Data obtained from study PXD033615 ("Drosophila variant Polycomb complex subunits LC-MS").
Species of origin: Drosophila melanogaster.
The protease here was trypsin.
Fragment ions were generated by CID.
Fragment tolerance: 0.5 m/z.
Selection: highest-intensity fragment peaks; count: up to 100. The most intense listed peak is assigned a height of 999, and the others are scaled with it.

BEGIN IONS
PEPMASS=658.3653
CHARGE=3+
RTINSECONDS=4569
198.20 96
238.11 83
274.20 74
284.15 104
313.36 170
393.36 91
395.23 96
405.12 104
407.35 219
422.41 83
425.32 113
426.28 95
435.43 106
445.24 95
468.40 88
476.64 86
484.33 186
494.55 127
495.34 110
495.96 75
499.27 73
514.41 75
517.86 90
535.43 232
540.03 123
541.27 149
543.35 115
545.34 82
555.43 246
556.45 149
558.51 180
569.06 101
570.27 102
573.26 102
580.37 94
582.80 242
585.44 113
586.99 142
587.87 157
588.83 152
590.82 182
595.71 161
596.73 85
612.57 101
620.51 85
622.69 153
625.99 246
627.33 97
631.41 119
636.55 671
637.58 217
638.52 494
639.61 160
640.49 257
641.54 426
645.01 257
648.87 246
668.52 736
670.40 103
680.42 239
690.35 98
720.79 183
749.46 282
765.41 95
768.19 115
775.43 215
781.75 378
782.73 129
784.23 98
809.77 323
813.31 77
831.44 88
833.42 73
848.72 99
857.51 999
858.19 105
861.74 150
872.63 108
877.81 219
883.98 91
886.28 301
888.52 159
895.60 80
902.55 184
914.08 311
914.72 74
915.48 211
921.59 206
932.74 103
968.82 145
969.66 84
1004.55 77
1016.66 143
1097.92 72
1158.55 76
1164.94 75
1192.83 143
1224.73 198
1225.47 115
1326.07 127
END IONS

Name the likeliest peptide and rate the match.
IAQIELIWEQLTQM[+15.9949]LK
Estimated confidence: 0.99

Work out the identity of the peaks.
313.36 → b3
407.35 → y3
484.33 → b8 2+
535.43 → y4
540.03 → b9-H2O 2+
555.43 → b5
636.55 → y5
637.58 → y5 13C
640.49 → a6
668.52 → b6
749.46 → y6
781.75 → b7
782.73 → b7 13C
784.23 → b13 2+
848.72 → b14-H2O 2+
857.51 → b14 2+
886.28 → y14-H2O 2+
914.08 → b15 2+
1224.73 → b10